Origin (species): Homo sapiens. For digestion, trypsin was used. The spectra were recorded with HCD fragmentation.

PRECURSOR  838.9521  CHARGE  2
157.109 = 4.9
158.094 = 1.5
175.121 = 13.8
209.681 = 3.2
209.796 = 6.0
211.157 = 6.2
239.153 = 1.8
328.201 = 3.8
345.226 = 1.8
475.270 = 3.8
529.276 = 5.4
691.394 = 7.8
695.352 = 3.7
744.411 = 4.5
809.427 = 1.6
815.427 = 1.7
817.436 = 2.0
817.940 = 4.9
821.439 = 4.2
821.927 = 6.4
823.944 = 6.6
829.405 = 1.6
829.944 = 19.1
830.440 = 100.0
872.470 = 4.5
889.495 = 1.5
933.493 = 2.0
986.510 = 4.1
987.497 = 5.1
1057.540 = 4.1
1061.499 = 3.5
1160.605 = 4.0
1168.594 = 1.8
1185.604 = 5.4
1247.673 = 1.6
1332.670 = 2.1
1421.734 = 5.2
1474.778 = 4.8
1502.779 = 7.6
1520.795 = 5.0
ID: RVSSSGGLQNAQFGIR
Confidence: 0.99
Alternatives: nothing close
Modified residues: none | Elemental formula: C70H117N25O23 | Calculated mass: 1675.8754 Da | Observed mass: 1675.890 Da | Stretches of unproven order: G6-L8
Interpreted peaks:
ion	m/z
y1-H2O	157.109
y1-NH3	158.094
y1	175.121
b2-NH3	239.153
y3-NH3	328.201
y3	345.226
y4-NH3	475.270
b11 2+	529.276
y6	691.394
b14 2+	695.352
b8	744.411
precursor-H2O 2+	829.944
precursor-NH3 2+	830.440
b9	872.470
y8	933.493
b10	986.510
b11	1057.540
y11	1160.605
b12-NH3	1168.594
b12	1185.604
y12	1247.673
b13	1332.670
y14	1421.734
a15	1474.778
b15	1502.779
y15	1520.795